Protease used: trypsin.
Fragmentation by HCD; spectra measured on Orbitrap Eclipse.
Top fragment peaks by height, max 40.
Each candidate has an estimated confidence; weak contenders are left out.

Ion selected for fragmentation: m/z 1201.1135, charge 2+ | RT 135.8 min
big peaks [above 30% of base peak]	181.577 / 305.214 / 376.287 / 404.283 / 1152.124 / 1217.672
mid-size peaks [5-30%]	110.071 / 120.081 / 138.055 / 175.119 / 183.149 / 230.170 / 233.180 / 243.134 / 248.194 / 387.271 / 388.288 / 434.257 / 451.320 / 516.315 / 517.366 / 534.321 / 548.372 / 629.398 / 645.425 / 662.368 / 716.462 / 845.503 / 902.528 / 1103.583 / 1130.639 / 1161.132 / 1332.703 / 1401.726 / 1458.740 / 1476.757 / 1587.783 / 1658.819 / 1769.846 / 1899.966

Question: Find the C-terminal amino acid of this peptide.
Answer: The residue is arginine (R).

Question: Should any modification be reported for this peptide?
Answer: Yes, namely a TMTpro tag on the N-terminus and phosphorylation on S7.

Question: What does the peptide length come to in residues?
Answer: Length: 19 residues.

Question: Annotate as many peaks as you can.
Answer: [(175.119, "y1 +R"), (387.271, "y3 +VL"), (516.315, "y4 +E"), (629.398, "y5 +I"), (1130.639, "y10"), (1217.672, "y11 +S"), (1332.703, "y12 +D"), (404.283, "b1 +[TMTpro]-V"), (517.366, "b2 +I"), (645.425, "b3 +Q"), (716.462, "b4 +A"), (845.503, "b5 +E"), (902.528, "b6 +G"), (1401.726, "y13-98"), (1458.740, "y14-98"), (1587.783, "y15-98"), (1658.819, "y16-98"), (1899.966, "y18-98"), (376.287, "a1"), (1152.124, "prec-98^2+"), (243.134, "internal EI"), (305.214, "intact tag")]

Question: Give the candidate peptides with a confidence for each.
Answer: [TMTpro]-VIQAEGS[Phospho]DSSTLAEIEVLR
Reliability: 0.99
Close rivals: none